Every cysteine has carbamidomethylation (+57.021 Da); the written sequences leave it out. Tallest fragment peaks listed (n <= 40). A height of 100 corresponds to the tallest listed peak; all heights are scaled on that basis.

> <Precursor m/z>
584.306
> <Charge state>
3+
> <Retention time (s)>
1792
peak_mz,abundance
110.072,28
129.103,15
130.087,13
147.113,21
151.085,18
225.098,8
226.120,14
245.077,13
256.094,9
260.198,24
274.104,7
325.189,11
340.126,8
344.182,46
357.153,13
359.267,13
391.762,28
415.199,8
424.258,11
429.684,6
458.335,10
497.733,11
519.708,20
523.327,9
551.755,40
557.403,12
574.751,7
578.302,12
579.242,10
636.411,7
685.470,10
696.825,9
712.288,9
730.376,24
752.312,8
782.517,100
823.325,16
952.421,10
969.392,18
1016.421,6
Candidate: HSDKEDEQPQVVVLK (99%)
Modified residues: none; Calculated mass: 1749.8897 Da; Intensity explained: 63%; Bonds covered: 10 of 14; Protein's organism: Homo sapiens; Measured neutral mass: 1749.896 Da
Peaks accounted for: immonium H = 110.072, y1-H2O = 129.103, y1-NH3 = 130.087, y1 = 147.113, b2 = 225.098, internal-QP = 226.120, internal-ED = 245.077, y2 = 260.198, internal-PQV = 325.189, b3 = 340.126, y3 = 359.267, y7^2 = 391.762, internal-PQVV = 424.258, y4 = 458.335, internal-PQVVV = 523.327, y5 = 557.403, precursor-H2O^3 = 578.302, internal-PQVVVL = 636.411, y6 = 685.470, b12^2 = 696.825, b6 = 712.288, y7 = 782.517, b7-H2O = 823.325, b8 = 969.392

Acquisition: The biological material was derived from Homo sapiens. Note that fragmentation was by HCD.